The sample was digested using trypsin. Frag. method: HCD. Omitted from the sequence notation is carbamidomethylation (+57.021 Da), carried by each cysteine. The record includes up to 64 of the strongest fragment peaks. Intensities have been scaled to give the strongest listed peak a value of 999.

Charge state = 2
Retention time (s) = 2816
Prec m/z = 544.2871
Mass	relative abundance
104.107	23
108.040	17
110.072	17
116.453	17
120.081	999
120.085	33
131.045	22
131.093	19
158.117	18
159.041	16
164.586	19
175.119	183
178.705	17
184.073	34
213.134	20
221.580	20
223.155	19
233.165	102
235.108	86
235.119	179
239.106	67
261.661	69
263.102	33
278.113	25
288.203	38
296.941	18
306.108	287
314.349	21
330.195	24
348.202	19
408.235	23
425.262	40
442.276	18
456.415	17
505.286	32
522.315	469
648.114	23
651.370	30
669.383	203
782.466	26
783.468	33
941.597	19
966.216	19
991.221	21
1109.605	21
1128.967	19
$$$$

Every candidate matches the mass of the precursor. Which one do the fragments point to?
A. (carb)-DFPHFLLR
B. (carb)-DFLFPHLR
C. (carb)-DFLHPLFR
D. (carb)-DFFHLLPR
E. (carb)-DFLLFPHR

Candidate B. Match counts for b and y ions: 5 for A, 9 for B, 5 for C, 4 for D and 5 for E.

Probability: 99%
Assignments:
175.119 → y1
288.203 → y2
425.262 → y3
522.315 → y4
261.661 → y4^2
669.383 → y5
782.466 → y6
159.041 → b1
306.108 → b2
408.235 → y3-NH3
505.286 → y4-NH3
131.045 → a1
278.113 → a2
235.119 → int PH
348.202 → int PHL
110.072 → H immonium
120.081 → F immonium